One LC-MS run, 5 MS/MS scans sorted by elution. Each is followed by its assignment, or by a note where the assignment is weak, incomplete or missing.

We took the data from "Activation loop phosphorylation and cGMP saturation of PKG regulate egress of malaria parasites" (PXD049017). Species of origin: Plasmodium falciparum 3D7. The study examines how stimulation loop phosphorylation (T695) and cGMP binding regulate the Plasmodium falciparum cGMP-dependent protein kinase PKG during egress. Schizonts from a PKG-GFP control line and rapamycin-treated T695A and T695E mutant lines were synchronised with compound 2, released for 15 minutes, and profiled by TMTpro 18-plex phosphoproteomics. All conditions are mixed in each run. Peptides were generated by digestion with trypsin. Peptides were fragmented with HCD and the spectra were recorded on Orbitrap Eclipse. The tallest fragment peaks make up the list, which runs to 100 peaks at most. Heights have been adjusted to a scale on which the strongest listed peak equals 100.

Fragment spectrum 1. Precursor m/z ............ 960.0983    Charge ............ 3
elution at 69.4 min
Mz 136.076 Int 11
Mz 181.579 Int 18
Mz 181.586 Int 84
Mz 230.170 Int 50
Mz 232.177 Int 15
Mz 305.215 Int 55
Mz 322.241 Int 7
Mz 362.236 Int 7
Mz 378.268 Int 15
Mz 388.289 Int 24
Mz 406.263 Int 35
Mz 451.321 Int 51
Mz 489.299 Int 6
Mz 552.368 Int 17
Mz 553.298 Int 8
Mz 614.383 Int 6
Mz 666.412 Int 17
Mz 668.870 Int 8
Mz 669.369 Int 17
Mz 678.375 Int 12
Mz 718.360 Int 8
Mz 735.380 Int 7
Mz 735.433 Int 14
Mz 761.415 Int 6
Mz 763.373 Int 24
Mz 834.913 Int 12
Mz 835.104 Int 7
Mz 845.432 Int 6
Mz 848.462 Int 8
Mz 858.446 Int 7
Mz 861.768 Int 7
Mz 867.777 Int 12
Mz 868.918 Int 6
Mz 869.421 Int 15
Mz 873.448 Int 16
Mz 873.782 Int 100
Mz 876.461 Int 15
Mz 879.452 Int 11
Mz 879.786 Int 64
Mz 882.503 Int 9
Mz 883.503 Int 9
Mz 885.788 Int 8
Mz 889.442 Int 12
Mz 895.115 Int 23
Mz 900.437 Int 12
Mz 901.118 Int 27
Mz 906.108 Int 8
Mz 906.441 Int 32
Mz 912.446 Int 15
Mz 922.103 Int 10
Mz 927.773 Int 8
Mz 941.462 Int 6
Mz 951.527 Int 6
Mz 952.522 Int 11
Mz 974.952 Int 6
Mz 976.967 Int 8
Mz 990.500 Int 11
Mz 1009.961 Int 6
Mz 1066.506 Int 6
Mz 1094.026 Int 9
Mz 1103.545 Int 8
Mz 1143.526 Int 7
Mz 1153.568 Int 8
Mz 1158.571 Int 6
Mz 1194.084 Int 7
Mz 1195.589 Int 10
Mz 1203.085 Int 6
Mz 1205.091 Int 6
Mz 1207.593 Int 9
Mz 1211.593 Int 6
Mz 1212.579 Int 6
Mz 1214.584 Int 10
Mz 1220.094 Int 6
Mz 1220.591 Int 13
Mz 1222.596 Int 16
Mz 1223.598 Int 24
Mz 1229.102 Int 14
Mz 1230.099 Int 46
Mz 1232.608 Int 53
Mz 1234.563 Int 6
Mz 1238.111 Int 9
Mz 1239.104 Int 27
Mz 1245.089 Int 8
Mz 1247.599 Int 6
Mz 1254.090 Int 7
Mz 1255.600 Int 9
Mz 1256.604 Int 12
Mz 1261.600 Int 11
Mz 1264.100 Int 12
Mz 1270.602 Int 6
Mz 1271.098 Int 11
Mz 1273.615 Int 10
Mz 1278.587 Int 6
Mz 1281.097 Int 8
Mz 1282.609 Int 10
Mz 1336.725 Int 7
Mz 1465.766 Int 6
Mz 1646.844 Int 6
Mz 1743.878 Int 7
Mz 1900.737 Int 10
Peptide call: [TMTpro]-TM[Oxidation]C[Carbamidomethyl]NINYEGATRS[Phospho]FS[Phospho]NTK[TMTpro]
Confidence: 0.50
Not ruled out: [TMTpro]-TM[Oxidation]C[Carbamidomethyl]NINY[Phospho]EGATRSFS[Phospho]NTK[TMTpro] (prob. 0.20); [TMTpro]-TM[Oxidation]C[Carbamidomethyl]NINYEGAT[Phospho]RSFS[Phospho]NTK[TMTpro] (prob. 0.15)
These differ only in where the modification sits.
Peak annotations, assuming the first: immonium Y at 136.076; cleaved tag at 305.215; a1 at 378.268; b1 at 406.263; y1 at 451.321; b2-64 at 489.299; y2 at 552.368; b2 at 553.298; y3 at 666.412; y4-98 at 735.433; b4-64 at 763.373; b5-64 at 876.461; y5-98 at 882.503; y5-98 iso1 at 883.503; b6-64 at 990.500; b7-64 at 1153.568; b8-64 at 1282.609

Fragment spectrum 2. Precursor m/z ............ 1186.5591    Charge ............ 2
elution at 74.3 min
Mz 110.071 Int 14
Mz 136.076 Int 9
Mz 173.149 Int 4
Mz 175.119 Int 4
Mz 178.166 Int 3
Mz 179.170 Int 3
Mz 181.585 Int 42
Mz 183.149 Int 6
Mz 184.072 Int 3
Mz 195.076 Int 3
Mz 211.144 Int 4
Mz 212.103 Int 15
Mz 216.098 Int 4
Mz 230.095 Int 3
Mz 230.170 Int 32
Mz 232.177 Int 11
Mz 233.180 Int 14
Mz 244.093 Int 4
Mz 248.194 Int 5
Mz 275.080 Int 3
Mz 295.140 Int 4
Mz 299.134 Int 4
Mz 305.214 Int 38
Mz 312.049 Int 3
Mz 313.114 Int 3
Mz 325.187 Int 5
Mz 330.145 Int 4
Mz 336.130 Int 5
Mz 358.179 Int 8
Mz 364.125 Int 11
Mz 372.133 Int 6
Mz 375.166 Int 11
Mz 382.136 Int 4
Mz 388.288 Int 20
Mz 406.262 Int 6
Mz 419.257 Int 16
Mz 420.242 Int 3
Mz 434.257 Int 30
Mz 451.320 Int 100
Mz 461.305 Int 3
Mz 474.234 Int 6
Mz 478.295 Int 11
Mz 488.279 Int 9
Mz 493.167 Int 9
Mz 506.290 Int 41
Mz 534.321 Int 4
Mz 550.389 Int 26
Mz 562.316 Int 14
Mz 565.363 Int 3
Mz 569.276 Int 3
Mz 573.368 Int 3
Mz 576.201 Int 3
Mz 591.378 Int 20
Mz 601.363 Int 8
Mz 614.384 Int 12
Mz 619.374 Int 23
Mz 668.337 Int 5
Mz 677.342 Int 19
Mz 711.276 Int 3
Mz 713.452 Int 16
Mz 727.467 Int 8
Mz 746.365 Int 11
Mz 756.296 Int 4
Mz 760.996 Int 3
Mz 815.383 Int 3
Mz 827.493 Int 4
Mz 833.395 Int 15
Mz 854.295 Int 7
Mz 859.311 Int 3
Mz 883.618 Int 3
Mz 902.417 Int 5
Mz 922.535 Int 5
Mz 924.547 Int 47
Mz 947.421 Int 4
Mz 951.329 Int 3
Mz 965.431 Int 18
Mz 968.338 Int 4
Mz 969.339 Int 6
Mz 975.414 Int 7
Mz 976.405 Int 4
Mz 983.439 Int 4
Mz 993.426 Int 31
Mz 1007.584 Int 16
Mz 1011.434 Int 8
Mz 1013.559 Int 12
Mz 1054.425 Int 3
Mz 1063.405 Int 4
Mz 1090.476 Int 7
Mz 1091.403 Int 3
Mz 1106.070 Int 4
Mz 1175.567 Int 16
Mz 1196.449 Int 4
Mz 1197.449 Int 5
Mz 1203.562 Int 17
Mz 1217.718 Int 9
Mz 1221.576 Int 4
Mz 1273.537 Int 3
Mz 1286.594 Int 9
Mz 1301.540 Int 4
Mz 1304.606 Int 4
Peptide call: [TMTpro]-EQDS[Phospho]SC[Carbamidomethyl]PIM[Oxidation]PNYVK[TMTpro]
Confidence: 0.60
Not ruled out: [TMTpro]-EQDSS[Phospho]C[Carbamidomethyl]PIM[Oxidation]PNYVK[TMTpro] (prob. 0.40)
These differ only in where the modification sits.
Peak annotations, assuming the first: immonium Y at 136.076; cleaved tag at 305.214; internal PIM[Oxidation] at 358.179; internal PNY at 375.166; a1 at 406.262; b1 at 434.257; y1 at 451.320; internal PNYV at 474.234; a2 at 534.321; y2 at 550.389; b2 at 562.316; internal PIM[Oxidation]PN at 569.276; b3 at 677.342; y3 at 713.452; b4-98 at 746.365; y4 at 827.493; b5-98 at 833.395; y5 at 924.547; b6-98 at 993.426; y6-64 at 1007.584; a6 at 1063.405; b7-98 at 1090.476; b6 at 1091.403; b8-98 at 1203.562; y8-64 at 1217.718; a8 at 1273.537; b8 at 1301.540

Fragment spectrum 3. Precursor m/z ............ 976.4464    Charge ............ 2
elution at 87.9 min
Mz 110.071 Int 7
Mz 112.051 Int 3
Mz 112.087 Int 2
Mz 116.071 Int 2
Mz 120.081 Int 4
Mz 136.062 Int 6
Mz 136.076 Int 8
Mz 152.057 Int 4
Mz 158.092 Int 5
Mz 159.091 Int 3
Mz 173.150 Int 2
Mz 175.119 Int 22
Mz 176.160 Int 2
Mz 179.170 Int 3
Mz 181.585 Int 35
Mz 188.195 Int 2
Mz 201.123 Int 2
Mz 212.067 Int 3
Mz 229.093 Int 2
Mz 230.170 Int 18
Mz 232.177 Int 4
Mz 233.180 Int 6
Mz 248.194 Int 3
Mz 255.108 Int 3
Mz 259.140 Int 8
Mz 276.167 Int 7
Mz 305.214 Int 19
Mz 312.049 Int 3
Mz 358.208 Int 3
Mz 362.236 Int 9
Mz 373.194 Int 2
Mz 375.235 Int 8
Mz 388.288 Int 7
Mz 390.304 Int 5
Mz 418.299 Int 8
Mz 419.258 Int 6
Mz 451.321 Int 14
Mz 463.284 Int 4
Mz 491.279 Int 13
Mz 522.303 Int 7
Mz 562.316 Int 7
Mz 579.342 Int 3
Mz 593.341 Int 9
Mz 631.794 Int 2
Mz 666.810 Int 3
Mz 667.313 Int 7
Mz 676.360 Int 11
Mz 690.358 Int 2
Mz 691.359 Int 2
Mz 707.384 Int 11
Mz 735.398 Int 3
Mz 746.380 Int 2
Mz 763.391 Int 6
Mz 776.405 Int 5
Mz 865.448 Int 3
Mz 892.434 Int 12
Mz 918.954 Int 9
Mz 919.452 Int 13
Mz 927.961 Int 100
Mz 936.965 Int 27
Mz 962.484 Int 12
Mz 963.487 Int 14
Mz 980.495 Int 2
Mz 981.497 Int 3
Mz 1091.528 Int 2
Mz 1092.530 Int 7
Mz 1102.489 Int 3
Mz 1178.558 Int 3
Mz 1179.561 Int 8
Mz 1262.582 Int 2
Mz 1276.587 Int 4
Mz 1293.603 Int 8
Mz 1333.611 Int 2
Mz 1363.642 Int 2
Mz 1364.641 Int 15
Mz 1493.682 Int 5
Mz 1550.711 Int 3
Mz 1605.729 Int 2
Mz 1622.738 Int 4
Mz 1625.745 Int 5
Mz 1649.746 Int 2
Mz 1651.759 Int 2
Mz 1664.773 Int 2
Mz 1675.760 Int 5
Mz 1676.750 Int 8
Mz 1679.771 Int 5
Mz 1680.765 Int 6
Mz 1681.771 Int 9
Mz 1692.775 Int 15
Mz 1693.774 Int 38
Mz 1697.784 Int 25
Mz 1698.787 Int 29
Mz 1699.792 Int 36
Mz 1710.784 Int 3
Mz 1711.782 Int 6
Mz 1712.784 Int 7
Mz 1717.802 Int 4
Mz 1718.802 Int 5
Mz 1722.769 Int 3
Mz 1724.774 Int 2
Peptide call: [TMTpro]-GEANSEWS[Phospho]NAFVTR
Confidence: 0.99
Not ruled out: nothing close
Peak annotations: immonium R-17 at 112.087; immonium F at 120.081; y1-17 at 158.092; immonium W at 159.091; y1 at 175.119; y2-17 at 259.140; y2 at 276.167; cleaved tag at 305.214; y3-17 at 358.208; b1 at 362.236; y3 at 375.235; a2 at 463.284; b2 at 491.279; y4 at 522.303; b3 at 562.316; y5 at 593.341; b4 at 676.360; y6-17 at 690.358; y6 at 707.384; a5 at 735.398; b5 at 763.391; y7-98 at 776.405; b6 at 892.434; y8-98 at 962.484; y8-98 iso1 at 963.487; y9-98 at 1091.528; y10-98 at 1178.558; y12-98 at 1363.642

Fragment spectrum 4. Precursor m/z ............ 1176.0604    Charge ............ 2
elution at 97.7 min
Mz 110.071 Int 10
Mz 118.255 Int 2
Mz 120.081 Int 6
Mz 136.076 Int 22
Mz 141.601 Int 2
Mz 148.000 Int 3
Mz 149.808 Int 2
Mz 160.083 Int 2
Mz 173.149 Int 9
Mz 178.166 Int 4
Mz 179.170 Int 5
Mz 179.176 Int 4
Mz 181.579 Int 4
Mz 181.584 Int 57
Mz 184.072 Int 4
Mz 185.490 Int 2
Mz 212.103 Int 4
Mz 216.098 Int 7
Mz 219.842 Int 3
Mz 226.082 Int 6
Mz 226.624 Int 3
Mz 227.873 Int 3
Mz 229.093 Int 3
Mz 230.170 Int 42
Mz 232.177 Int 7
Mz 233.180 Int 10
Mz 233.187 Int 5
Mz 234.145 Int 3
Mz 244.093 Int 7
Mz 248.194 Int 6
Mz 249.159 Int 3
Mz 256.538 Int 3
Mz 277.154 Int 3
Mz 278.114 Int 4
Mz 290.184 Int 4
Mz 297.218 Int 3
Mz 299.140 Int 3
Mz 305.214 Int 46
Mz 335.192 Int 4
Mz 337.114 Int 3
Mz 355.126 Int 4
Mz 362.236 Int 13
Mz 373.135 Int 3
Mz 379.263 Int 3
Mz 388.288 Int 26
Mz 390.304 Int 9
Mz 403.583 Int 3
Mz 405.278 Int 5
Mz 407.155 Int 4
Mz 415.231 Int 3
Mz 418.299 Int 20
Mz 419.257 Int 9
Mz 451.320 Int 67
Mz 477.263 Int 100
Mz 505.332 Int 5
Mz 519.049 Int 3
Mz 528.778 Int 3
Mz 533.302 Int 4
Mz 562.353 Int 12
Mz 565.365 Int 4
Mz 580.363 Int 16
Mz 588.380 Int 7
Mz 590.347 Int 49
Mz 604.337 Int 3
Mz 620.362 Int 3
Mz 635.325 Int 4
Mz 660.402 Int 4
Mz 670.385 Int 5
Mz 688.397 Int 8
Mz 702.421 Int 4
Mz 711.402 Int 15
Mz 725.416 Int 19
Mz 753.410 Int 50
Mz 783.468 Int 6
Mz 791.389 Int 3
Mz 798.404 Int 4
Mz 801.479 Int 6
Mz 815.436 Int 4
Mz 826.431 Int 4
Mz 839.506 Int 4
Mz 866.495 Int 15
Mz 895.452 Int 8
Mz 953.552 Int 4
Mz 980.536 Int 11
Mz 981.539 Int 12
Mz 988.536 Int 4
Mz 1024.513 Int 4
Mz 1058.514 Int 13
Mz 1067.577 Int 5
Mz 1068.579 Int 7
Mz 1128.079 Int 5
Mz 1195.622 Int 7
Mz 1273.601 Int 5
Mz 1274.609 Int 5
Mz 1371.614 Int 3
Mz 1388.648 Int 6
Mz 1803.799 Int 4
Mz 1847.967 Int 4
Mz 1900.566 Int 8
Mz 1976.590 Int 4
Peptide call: [TMTpro]-GDLYLNSQYS[Phospho]DMEK[TMTpro]
Confidence: 0.99
Not ruled out: nothing close
Peak annotations: immonium Y at 136.076; internal SQ at 216.098; internal LY-28 at 249.159; internal LY at 277.154; cleaved tag at 305.214; b1 at 362.236; y1 at 451.320; b2 at 477.263; a3 at 562.353; y2 at 580.363; b3 at 590.347; y3 at 711.402; a4 at 725.416; b4 at 753.410; y4 at 826.431; b5 at 866.495; y5-98 at 895.452; b6 at 980.536; b6 iso1 at 981.539; y6-98 at 1058.514; b7 at 1067.577; b8 at 1195.622; y8-98 at 1273.601; y8-98 iso1 at 1274.609

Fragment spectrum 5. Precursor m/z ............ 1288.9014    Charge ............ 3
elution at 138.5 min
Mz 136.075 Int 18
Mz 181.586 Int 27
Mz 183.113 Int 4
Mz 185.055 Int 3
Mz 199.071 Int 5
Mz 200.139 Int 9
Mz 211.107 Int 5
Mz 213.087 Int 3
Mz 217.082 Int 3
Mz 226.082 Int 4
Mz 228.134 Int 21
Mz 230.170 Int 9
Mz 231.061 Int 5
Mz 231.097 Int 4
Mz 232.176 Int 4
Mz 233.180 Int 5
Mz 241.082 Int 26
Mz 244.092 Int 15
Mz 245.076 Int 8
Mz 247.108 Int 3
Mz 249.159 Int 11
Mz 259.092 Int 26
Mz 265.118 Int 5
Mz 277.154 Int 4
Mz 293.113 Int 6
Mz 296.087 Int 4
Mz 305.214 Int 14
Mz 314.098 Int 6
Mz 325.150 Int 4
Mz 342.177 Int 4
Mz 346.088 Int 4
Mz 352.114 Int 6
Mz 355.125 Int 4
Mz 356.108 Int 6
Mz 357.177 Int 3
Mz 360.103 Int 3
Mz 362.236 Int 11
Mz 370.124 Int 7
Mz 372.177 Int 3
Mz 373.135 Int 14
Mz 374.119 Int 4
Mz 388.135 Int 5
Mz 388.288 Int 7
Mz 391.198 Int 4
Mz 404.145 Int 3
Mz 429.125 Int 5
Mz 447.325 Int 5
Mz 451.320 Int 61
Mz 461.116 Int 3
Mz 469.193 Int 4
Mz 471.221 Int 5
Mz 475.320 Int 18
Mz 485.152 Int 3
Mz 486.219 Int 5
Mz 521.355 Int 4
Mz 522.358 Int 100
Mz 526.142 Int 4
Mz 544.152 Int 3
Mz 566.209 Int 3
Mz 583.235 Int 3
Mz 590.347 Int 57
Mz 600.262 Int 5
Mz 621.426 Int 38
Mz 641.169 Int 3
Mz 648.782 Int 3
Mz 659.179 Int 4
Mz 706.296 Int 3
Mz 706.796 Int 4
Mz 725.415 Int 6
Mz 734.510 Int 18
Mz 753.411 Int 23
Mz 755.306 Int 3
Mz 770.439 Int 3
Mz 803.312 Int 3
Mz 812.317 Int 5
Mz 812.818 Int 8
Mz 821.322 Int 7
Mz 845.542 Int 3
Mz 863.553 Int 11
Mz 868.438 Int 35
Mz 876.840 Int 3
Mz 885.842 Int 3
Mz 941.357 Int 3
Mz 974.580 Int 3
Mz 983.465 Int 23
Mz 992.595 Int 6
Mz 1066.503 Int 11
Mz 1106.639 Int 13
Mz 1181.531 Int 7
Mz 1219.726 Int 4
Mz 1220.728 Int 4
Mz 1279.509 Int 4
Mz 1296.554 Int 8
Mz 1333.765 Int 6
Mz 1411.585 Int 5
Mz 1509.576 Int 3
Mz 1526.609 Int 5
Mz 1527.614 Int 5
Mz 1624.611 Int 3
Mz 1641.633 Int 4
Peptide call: [TMTpro]-GLDYDDT[Phospho]DDDDDEEEEYINLNEELVAK[TMTpro]
Confidence: 0.99
Not ruled out: nothing close
Peak annotations: immonium Y at 136.075; internal IN-28 at 200.139; internal DE-28 at 217.082; internal NE-18 at 226.082; internal IN at 228.134; internal DD at 231.061; internal EE-28 at 231.097; internal EE-18 at 241.082; internal NE at 244.092; internal DE at 245.076; internal YI-28 at 249.159; internal EE at 259.092; internal EY-28 at 265.118; internal YI at 277.154; internal EY at 293.113; cleaved tag at 305.214; internal NLN at 342.177; internal DDD at 346.088; internal NEE-18 at 355.125; internal DEE-18 at 356.108; internal LNE at 357.177; internal DDE at 360.103; b1 at 362.236; internal EEE-18 at 370.124; internal EEL at 372.177; internal NEE at 373.135; internal DEE at 374.119; internal EEE at 388.135; internal YIN at 391.198; a2 at 447.325; y1 at 451.320; internal DDDD at 461.116; internal NLNE at 471.221; b2 at 475.320; internal LNEE at 486.219; y2 at 522.358; b3 at 590.347; y3 at 621.426; a4 at 725.415; y4 at 734.510; b4 at 753.411; y5-18 at 845.542; y5 at 863.553; b5 at 868.438; y6-18 at 974.580; b6 at 983.465; y6 at 992.595; b7-98 at 1066.503; y7 at 1106.639; b8-98 at 1181.531; y8 at 1219.726; y8 iso1 at 1220.728; b8 at 1279.509; b9-98 at 1296.554; y9 at 1333.765; b10-98 at 1411.585; b11-98 at 1526.609; b11-98 iso1 at 1527.614; b12-98 at 1641.633